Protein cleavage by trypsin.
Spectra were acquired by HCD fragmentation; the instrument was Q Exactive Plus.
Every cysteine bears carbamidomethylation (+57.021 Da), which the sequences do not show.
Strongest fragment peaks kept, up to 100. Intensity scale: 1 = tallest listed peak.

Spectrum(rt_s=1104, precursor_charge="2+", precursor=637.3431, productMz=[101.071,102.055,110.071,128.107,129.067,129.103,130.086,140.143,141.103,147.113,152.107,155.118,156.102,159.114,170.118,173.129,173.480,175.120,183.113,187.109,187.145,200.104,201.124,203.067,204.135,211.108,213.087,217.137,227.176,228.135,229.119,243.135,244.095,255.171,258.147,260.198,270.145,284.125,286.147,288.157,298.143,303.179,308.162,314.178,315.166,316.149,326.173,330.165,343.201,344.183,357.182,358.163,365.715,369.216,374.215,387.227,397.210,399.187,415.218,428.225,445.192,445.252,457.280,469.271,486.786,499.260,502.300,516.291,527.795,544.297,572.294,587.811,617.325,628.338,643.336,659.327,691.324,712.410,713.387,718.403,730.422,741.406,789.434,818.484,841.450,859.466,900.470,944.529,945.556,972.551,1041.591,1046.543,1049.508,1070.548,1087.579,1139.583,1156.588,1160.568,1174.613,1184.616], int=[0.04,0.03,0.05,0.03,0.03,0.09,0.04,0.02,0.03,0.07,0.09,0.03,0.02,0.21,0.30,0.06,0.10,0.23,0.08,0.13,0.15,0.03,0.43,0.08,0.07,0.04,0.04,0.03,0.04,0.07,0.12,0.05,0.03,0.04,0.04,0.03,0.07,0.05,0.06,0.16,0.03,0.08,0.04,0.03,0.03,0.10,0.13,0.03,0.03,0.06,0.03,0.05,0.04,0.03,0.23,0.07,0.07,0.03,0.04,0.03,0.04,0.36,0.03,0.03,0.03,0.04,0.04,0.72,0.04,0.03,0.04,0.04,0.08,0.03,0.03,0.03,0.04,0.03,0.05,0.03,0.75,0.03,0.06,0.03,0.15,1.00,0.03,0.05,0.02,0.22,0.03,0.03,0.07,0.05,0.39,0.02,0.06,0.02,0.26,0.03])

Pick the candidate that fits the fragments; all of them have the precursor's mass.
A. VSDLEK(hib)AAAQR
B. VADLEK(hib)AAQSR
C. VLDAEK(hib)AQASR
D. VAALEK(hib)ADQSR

Selected: A, VSDLEK(hib)AAAQR.

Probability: 0.90
Ion assignments: 175.120: y1, 303.179: y2, 374.215: y3, 445.252: y4, 516.291: y5, 730.422: y6, 365.715: y6++, 859.466: y7, 972.551: y8, 1087.579: y9, 544.297: y9++, 1174.613: y10, 587.811: y10++, 187.109: b2, 415.218: b4, 900.470: b8, 428.225: y4-NH3, 499.260: y5-NH3, 841.450: y7-H2O, 1070.548: y9-NH3, 284.125: b3-H2O, 397.210: b4-H2O, 159.114: a2, 387.227: a4, 628.338: precursor-H2O++, 200.104: AQ internal, 201.124: DL-CO internal, 203.067: SD internal, 229.119: DL internal, 243.135: LE internal, 298.143: SDL-H2O internal, 316.149: SDL internal, 326.173: EK(hib)-H2O internal, 344.183: EK(hib) internal, 358.163: DLE internal, 445.192: SDLE internal, 572.294: DLEK(hib) internal, 101.071: Imm-Q, 102.055: Imm-E